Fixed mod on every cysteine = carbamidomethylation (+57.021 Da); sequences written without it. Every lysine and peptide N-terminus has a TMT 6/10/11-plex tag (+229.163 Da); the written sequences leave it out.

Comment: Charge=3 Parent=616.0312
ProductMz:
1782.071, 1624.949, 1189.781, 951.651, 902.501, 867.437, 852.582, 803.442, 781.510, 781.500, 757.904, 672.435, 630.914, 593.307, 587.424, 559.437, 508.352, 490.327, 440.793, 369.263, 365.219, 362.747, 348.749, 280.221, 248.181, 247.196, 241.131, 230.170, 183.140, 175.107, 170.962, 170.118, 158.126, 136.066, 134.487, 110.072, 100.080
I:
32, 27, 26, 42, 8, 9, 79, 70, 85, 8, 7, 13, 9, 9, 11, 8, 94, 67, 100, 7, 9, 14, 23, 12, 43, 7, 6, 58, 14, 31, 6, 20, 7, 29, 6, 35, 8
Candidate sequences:
1. KHGVVPLATYM[+15.9949]R (confidence 99%)
Theoretical neutral mass: 1845.0701 Da | Precursor mass error: +0.9 ppm | Bond coverage: 7 of 11 | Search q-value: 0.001 | Source protein: Large ribosomal subunit protein eL21 (RPL21, P46778) | Location: 21-32 | Taxon: Homo sapiens | Order not shown by the fragments: P6-L7, T9-R12
Fragment ions:
  110.072 imm(H)
  230.170 whole tag
  362.747 b2²⁺
  440.793 b4²⁺
  490.327 b5²⁺
  559.437 a1
  587.424 b1
  593.307 y5-CH4SO
  630.914 b8²⁺
  672.435 b9-H2O²⁺
  781.510 b3
  803.442 y7-CH4SO
  867.437 y7
  1189.781 b7

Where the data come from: The sample originates from Homo sapiens. Experimental condition: material: secretome (cell culture supernatant). Protein cleavage by trypsin. Instrument | Q Exactive.